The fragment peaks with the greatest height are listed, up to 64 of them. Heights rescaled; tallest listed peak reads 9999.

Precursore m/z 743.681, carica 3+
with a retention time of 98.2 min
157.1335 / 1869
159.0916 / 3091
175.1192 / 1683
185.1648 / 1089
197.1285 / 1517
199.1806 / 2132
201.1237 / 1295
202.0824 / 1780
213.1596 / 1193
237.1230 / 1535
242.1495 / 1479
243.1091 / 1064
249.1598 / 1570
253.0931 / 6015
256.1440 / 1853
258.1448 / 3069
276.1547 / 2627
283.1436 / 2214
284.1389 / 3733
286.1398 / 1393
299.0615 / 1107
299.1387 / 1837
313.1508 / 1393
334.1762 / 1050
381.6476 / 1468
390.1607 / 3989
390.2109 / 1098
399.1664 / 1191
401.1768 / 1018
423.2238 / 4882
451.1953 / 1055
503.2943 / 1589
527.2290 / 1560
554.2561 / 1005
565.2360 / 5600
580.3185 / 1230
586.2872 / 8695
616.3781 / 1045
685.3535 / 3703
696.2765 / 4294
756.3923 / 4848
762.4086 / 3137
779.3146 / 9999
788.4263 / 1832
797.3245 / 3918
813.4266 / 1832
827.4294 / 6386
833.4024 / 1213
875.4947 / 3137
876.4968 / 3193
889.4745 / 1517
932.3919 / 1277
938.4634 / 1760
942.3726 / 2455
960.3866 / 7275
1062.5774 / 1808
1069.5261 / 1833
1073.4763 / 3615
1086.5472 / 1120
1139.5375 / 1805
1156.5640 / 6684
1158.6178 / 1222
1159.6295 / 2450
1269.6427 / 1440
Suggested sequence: HDPTNMTYISNQAAVYFEK, high, 99%
Calculated monoisotopic mass: 2228.0208 Da
From protein: Stress-induced-phosphoprotein 1 (stip1, A0A8C4I188)
Position in protein: 277-295
Species: Dicentrarchus labrax
Precursor neutral mass: 2228.021 Da
Stretches of unproven order: H1-D2, P3-T4, N11-Q12, E18-K19
Peaks accounted for: [(201.1237, "int IS"), (202.0824, "int SN"), (242.1495, "int AAV"), (243.1091, "int NQ"), (253.0931, "b2+"), (258.1448, "y2-H2O+"), (276.1547, "y2+"), (313.1508, "int PTN"), (334.1762, "y5-H2O++"), (390.1607, "b7-H2O++"), (399.1664, "b7++"), (401.1768, "int SNQA"), (423.2238, "y3+"), (451.1953, "b4+"), (565.2360, "b5+"), (586.2872, "y4+"), (685.3535, "y5+"), (696.2765, "b6+"), (756.3923, "y6+"), (779.3146, "b7-H2O+"), (797.3245, "b7+"), (827.4294, "y7+"), (932.3919, "a8+"), (938.4634, "y8-NH3+"), (942.3726, "b8-H2O+"), (960.3866, "b8+"), (1069.5261, "y9+"), (1073.4763, "b9+"), (1139.5375, "y10-NH3+"), (1156.5640, "y10+"), (1269.6427, "y11+")]

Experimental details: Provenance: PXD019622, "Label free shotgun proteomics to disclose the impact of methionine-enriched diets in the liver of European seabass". Organism(s): Dicentrarchus labrax. Conditions of this sample: material: liver; time: 85 days of feeding. Proteolytic enzyme: trypsin. Instrument: Q Exactive.